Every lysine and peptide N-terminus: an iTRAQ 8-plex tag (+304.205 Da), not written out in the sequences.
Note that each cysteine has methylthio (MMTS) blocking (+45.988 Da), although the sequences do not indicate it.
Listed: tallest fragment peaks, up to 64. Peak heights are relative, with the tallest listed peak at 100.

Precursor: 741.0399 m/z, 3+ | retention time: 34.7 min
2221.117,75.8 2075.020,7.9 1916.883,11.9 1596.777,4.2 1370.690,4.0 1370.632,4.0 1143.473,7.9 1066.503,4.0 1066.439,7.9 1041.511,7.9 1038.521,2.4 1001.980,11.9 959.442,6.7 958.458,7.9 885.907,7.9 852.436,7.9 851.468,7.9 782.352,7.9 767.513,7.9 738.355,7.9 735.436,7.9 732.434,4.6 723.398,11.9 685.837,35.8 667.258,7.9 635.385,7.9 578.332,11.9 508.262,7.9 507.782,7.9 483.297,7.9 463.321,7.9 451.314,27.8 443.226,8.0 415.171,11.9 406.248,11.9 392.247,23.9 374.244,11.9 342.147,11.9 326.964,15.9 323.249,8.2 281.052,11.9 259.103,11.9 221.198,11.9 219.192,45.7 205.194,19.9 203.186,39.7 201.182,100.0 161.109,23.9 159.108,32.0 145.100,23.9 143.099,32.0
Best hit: SVSGTDVQEECREK 90%
Molecular formula: C76[13C]14H153N25[15N]2O33S2
Error: +0.1 ppm
Intensity explained: 23%
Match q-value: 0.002
Species: Homo sapiens
Annotated peaks:
2221.117,75.8(precursor) 2075.020,7.9(n/a) 1916.883,11.9(n/a) 1596.777,4.2(n/a) 1370.690,4.0(y8) 1370.632,4.0(n/a) 1143.473,7.9(n/a) 1066.503,4.0(n/a) 1066.439,7.9(n/a) 1041.511,7.9(n/a) 1038.521,2.4(n/a) 1001.980,11.9(n/a) 959.442,6.7(n/a) 958.458,7.9(n/a) 885.907,7.9(b13^2) 852.436,7.9(n/a) 851.468,7.9(n/a) 782.352,7.9(n/a) 767.513,7.9(n/a) 738.355,7.9(n/a) 735.436,7.9(n/a) 732.434,4.6(n/a) 723.398,11.9(n/a) 685.837,35.8(y8^2) 667.258,7.9(n/a) 635.385,7.9(n/a) 578.332,11.9(n/a) 508.262,7.9(n/a) 507.782,7.9(n/a) 483.297,7.9(n/a) 463.321,7.9(a2) 451.314,27.8(y1) 443.226,8.0(y4^2) 415.171,11.9(n/a) 406.248,11.9(n/a) 392.247,23.9(b1) 374.244,11.9(n/a) 342.147,11.9(n/a) 326.964,15.9(n/a) 323.249,8.2(n/a) 281.052,11.9(n/a) 259.103,11.9(n/a) 221.198,11.9(n/a) 219.192,45.7(n/a) 205.194,19.9(n/a) 203.186,39.7(n/a) 201.182,100.0(n/a) 161.109,23.9(n/a) 159.108,32.0(n/a) 145.100,23.9(n/a) 143.099,32.0(n/a)

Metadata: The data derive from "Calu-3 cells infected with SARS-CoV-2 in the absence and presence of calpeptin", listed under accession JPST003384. The biological material was derived from Homo sapiens. Recorded for this sample: strain: Calu-3; material: cells. Proteolysis: trypsin. MS used: TripleTOF 5600.